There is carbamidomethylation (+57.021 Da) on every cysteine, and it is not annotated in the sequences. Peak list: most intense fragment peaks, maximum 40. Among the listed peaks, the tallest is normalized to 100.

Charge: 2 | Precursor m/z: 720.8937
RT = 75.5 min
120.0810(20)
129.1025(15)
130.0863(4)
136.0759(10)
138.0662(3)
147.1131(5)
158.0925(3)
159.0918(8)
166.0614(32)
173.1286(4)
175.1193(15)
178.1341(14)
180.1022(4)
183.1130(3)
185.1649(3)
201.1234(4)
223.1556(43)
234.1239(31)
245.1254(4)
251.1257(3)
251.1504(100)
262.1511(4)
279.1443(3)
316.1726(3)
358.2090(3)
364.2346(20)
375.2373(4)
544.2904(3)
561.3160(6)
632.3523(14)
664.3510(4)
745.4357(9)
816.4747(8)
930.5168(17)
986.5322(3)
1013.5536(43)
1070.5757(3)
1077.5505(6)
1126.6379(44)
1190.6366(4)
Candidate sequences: {"LHIM(+15.99)NALAWLSR": 0.99}
Modifications: oxidation on M4
Elemental formula: C65H105N19O16S
Mass error: +1.5 ppm
Explained intensity: 70%
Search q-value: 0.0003
Neutral mass: 1439.773 Da
Peak identities:
120.0810(20) ?
129.1025(15) ?
130.0863(4) ?
136.0759(10) ?
138.0662(3) ?
147.1131(5) ?
158.0925(3) y1-NH3
159.0918(8) Imm-W
166.0614(32) ?
173.1286(4) LS-CO internal
175.1193(15) y1
178.1341(14) ?
180.1022(4) ?
183.1130(3) LS-H2O internal
185.1649(3) ?
201.1234(4) LS internal
223.1556(43) a2
234.1239(31) ?
245.1254(4) y2-NH3
251.1257(3) ?
251.1504(100) b2
262.1511(4) y2
279.1443(3) ?
316.1726(3) ?
358.2090(3) y3-NH3
364.2346(20) b3
375.2373(4) y3
544.2904(3) y4-NH3
561.3160(6) y4
632.3523(14) y5
664.3510(4) y11^2
745.4357(9) y6
816.4747(8) y7
930.5168(17) y8
986.5322(3) ?
1013.5536(43) y9-CH4SO
1070.5757(3) ?
1077.5505(6) y9
1126.6379(44) y10-CH4SO
1190.6366(4) y10

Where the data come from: The protease used was trypsin. Spectra from Q Exactive, fragmentation method HCD.